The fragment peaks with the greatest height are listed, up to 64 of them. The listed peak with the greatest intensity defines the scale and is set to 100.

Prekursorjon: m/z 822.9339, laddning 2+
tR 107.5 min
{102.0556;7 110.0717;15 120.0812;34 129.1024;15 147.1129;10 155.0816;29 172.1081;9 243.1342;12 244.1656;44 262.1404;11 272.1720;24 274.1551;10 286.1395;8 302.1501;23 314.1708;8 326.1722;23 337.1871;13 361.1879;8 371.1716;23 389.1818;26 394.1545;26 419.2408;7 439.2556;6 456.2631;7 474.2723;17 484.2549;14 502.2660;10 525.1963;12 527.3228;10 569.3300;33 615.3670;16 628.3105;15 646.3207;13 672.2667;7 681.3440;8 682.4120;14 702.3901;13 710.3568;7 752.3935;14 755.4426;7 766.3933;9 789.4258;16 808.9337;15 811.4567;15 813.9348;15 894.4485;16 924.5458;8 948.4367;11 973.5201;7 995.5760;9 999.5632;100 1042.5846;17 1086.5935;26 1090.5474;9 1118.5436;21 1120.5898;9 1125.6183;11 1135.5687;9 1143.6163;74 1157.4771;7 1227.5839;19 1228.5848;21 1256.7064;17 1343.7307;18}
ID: PGFSLGSPLSSPVFPR
ID confidence: highly likely
Next best: none in contention
Calculated monoisotopic mass: 1643.8671 Da | Precursor error: -8.4 ppm | Share of listed intensity explained: 50% | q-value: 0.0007 | Species: Mus musculus | Precursor neutral mass: 1643.853 Da | Specificity: one end was not made by the enzyme | Residues whose order the peaks leave open: P1-G2, P8-L9, P12-V13, P15-R16
Interpreted peaks: 272.17 = y2; 419.24 = y3; 615.37 = y5; 702.39 = y6; 789.43 = y7; 999.56 = y9; 1086.59 = y10; 1143.62 = y11; 1256.71 = y12; 1343.73 = y13; 155.08 = b2; 302.15 = b3; 389.18 = b4; 502.27 = b5; 646.32 = b7; 371.17 = b4-18; 484.25 = b5-18; 628.31 = b7-18; 274.16 = a3; 361.19 = a4; 474.27 = a5; 813.93 = precursor-18^2+; 120.08 = imm F

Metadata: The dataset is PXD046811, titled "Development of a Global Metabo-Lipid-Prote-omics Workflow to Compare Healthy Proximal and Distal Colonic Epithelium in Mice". Organism(s): Mus musculus. Sample details: genotype: wild type; health: healthy. The protein sample was treated with trypsin for digestion. MS instrument: Q Exactive HF-X | fragmentation: HCD.